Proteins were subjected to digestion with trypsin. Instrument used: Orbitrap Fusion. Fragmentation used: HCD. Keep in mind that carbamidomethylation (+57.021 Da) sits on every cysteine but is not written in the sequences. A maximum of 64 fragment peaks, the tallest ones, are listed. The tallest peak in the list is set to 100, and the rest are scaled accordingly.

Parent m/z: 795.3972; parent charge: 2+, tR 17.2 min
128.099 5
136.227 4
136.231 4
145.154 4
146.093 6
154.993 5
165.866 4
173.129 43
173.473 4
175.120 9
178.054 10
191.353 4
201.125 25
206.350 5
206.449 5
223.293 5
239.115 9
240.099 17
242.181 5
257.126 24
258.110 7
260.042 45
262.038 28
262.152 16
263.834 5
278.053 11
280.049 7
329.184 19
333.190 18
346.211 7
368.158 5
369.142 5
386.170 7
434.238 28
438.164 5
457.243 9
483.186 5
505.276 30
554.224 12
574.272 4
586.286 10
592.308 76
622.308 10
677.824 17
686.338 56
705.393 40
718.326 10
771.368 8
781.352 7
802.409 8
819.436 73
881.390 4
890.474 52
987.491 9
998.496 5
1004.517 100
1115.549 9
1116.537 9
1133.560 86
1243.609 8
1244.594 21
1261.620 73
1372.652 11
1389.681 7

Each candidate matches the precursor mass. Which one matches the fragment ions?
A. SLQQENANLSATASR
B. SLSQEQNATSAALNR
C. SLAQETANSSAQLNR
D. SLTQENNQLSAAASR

A (SLQQENANLSATASR).

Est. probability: 0.99
Interpreted peaks:
y10	1004.517
y11	1133.560
y6	592.308
y12	1261.620
y8	819.436
y13-H2O++	686.338
y9	890.474
a2	173.129
y7	705.393
y5	505.276
y4	434.238
b2	201.125
internal QQ	257.126
y12-NH3	1244.594
b3	329.184
y3	333.190
internal QE-H2O	240.099
y2	262.152
y13-NH3	1372.652
b5	586.286
y12-H2O++	622.308
y11-NH3	1116.537
b4	457.243
y11-H2O	1115.549
y10-NH3	987.491
y1	175.120
b7	771.368
y8-NH3	802.409
y12-H2O	1243.609
internal QE	258.110
internal QQE	386.170
y13	1389.681
internal QQE-H2O	368.158
b9	998.496